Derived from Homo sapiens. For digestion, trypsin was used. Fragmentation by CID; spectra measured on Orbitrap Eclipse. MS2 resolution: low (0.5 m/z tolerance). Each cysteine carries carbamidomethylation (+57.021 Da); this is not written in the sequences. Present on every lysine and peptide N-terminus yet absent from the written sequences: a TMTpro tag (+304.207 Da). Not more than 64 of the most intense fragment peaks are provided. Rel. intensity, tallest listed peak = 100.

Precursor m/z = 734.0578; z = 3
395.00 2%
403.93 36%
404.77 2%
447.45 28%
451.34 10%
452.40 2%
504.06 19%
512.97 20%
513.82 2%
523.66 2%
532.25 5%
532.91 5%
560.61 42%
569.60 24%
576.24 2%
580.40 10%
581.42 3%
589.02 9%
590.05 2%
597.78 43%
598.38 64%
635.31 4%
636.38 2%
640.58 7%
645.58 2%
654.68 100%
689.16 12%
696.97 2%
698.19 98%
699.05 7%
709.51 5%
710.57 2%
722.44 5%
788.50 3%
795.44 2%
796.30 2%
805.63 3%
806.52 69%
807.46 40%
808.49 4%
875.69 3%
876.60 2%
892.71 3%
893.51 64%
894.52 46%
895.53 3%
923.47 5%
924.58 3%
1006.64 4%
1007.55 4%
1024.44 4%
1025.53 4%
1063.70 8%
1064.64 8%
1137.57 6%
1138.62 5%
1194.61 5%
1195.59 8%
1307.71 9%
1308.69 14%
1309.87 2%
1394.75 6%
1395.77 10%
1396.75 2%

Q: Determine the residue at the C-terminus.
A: Lysine, written K.

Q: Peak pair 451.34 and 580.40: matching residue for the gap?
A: The observed gap, 129.06, agrees with the residue mass of glutamate (E), 129.04.

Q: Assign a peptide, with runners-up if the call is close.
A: ACVCQTLGISPEEK (99%)

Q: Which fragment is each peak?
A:
403.93 → y4^2
447.45 → y5^2
451.34 → y1
452.40 → y1 isotope
504.06 → y6^2
512.97 → b6^2
532.25 → y7^2
560.61 → b7-H2O^2
569.60 → b7^2
580.40 → y2
581.42 → y2 isotope
589.02 → y8^2 or b8-H2O^2
597.78 → b8^2
635.31 → b3
636.38 → b3 isotope
654.68 → b9^2
689.16 → b10-H2O^2
698.19 → b10^2
709.51 → y3
710.57 → y3 isotope
788.50 → y4-H2O
795.44 → b4
806.52 → y4
807.46 → y4 isotope
893.51 → y5
894.52 → y5 isotope
923.47 → b5
924.58 → b5 isotope
1006.64 → y6
1007.55 → b6-NH3
1024.44 → b6
1063.70 → y7
1137.57 → b7
1194.61 → b8
1307.71 → b9
1394.75 → b10

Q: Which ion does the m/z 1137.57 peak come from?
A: The ion observed at m/z 1137.57 is b7. It represents the first 7 residues (ACVCQTL), charge 1+.

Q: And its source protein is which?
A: Structural maintenance of chromosomes flexible hinge domain-containing protein 1 (SMCHD1, A6NHR9), residues 58 to 71.

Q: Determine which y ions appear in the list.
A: y1, y2, y3, y4, y5, y6 and y7.